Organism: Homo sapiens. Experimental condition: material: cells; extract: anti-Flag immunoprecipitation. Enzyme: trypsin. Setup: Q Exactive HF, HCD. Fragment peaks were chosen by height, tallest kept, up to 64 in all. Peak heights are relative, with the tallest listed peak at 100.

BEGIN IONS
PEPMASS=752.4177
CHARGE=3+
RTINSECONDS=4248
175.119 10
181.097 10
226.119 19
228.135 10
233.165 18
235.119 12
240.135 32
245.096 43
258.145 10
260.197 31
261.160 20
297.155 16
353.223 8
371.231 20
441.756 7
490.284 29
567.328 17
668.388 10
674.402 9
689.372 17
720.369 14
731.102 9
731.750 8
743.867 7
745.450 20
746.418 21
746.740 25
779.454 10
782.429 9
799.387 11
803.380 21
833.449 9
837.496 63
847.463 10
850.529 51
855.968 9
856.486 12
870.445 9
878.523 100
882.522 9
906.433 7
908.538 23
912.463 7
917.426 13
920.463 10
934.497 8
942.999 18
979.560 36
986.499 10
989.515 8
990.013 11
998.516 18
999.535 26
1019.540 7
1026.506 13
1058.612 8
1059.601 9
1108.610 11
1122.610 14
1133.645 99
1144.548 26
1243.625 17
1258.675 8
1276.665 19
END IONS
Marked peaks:
- b2-H2O, 240.135
- b2, 258.145
- y2, 260.197
- b3-H2O, 353.223
- b3, 371.231
- y8++, 441.756
- y9++, 490.284
- y12++, 668.388
- y6, 674.402
- y7, 745.450
- parent-H2O+++, 746.418
- parent-NH3+++, 746.740
- y15-NH3++, 847.463
- y15++, 855.968
- b7, 920.463
- y16-NH3++, 934.497
- y16++, 942.999
- y9, 979.560
- b17-H2O++, 989.515
- b17-NH3++, 990.013
- b17++, 998.516
- y17++, 999.535
- y10, 1108.610
- b10, 1276.665
Candidates: {"EKLC[+71.0371]FLDKVEPHATIAEIK": "fairly confident"}
Chemical formula: C102H167N25O30S
Theoretical neutral mass: 2254.2031 Da
Intensity explained: 34%
Cleavages seen: 10 of 18
Source protein: Very-long-chain enoyl-CoA reductase (TECR, Q9NZ01)
Position in protein: 15-33
Organism: Homo sapiens
Neutral mass: 2254.231 Da
Order not fixed by the main ion series: E1-K2, F5-D7, K8-V9, T14-E17, I18-K19